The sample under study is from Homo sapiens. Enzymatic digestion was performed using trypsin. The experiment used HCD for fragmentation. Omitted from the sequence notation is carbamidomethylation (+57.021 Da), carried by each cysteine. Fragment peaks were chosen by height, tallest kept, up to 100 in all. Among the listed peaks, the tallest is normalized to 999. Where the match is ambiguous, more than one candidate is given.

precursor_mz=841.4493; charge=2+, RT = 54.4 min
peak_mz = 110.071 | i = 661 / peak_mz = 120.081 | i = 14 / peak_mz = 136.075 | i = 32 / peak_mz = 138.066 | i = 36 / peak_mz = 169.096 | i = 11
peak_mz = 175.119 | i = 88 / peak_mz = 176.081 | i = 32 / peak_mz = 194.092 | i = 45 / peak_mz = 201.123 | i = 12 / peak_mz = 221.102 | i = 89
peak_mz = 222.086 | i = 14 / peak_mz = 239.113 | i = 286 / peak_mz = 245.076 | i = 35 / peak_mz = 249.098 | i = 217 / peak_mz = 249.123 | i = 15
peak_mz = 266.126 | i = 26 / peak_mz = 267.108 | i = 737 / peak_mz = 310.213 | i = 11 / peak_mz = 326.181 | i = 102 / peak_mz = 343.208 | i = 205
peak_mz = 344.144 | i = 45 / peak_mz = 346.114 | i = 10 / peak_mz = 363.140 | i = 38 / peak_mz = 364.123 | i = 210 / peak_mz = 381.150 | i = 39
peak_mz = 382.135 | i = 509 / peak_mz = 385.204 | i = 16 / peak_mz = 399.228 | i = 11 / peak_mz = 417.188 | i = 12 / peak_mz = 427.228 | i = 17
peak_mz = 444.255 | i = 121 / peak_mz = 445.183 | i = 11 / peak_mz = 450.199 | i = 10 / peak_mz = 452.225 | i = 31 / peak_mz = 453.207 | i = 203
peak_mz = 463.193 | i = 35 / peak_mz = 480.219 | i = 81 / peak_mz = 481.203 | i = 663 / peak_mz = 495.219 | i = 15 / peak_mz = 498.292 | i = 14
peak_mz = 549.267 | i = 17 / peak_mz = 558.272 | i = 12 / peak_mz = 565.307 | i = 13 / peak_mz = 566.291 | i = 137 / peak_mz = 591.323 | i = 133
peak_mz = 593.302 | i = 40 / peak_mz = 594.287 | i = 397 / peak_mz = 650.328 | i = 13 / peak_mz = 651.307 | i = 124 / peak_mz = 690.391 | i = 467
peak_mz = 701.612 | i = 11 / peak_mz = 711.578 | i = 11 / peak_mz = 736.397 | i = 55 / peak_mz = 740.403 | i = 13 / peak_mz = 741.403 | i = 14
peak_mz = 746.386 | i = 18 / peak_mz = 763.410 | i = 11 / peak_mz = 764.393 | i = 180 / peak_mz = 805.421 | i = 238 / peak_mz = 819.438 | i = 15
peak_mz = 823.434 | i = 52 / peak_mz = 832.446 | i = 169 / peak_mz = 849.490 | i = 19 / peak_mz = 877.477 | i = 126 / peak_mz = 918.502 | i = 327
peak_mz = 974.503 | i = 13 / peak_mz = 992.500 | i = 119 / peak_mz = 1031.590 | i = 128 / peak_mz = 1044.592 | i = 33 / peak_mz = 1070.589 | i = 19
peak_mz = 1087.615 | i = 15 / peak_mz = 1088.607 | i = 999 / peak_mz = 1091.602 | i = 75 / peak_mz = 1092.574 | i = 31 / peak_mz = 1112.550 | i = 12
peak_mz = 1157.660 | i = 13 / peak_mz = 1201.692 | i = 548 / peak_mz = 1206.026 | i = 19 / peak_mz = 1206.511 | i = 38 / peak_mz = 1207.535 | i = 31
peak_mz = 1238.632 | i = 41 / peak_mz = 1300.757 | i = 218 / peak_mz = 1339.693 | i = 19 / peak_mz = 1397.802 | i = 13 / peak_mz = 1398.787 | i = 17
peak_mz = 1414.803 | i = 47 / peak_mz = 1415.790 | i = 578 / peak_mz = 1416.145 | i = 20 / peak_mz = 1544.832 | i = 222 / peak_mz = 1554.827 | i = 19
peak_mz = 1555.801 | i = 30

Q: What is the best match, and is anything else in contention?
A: HEN(deam)VIGLLDVFTPAR, secure

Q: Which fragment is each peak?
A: 110.071 [imm H], 120.081 [imm F], 169.096 [int(PA)], 175.119 [y1+], 239.113 [a2+], 245.076 [int(EN(deam))], 249.098 [b2-H2O+], 249.123 [int(FT)], 267.108 [b2+], 326.181 [y3-NH3+], 343.208 [y3+], 344.144 [int(EN(deam)V)], 364.123 [b3-H2O+], 382.135 [b3+], 385.204 [int(N(deam)VIG)], 427.228 [y4-NH3+], 444.255 [y4+], 453.207 [a4+], 463.193 [b4-H2O+], 481.203 [b4+], 566.291 [a5+], 591.323 [y5+], 594.287 [b5+], 651.307 [b6+], 690.391 [y6+], 736.397 [a7+], 746.386 [b7-H2O+], 764.393 [b7+], 805.421 [y7+], 832.446 [precursor-H2O++], 877.477 [b8+], 918.502 [y8+], 992.500 [b9+], 1031.590 [y9+], 1070.589 [y10-H2O+], 1088.607 [y10+], 1201.692 [y11+], 1238.632 [b11+], 1300.757 [y12+], 1339.693 [b12+], 1415.790 [y13+], 1544.832 [y14+]

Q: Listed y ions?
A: y1, y3, y4, y5, y6, y7, y8, y9, y10, y11, y12, y13 and y14.

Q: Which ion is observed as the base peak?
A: Identity of m/z 1088.607: y10+ - the last 10 residues (GLLDVFTPAR), charge 1+.

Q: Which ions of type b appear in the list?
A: b2, b3, b4, b5, b6, b7, b8, b9, b11 and b12.

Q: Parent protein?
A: Mitogen-activated protein kinase 14 (MAPK14, Q16539), residues 80 to 94.